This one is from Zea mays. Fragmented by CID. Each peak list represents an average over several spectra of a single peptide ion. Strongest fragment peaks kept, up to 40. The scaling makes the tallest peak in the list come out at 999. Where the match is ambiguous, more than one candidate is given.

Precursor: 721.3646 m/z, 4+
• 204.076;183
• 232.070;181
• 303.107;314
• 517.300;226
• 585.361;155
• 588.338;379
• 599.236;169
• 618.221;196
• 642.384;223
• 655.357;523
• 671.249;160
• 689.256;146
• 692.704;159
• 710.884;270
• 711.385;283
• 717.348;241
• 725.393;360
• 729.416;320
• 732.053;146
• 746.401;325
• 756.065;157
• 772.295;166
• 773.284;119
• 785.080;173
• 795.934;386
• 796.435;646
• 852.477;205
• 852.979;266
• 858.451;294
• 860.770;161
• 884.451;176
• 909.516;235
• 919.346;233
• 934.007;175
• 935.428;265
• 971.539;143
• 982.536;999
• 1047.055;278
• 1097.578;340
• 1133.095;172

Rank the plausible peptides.
C(cam)AAGGNSATEPYIVAHNFLLAHATAVAR (high, 99%)

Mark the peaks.
204.076 (a2); 232.070 (b2); 303.107 (b3); 517.300 (y5); 588.338 (y6); 618.221 (b7); 655.357 (y18+++); 671.249 (b8-H2O); 689.256 (b8); 710.884 (y13++); 711.385 (y13++ isotope); 725.393 (y7); 732.053 (y20+++); 746.401 (y14++); 772.295 (b9-H2O); 773.284 (b9-NH3); 795.934 (y15++); 796.435 (y8); 852.477 (y16++); 852.979 (y16++ isotope); 860.770 (y25+++); 884.451 (y26+++); 909.516 (y9); 919.346 (b10); 934.007 (y17++); 982.536 (y18++); 1047.055 (y19++); 1097.578 (y20++); 1133.095 (y21++)

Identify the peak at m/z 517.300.
m/z 517.300 represents y5, namely the last 5 residues (TAVAR), charge 1+.

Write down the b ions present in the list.
b2, b3, b7, b8 and b10.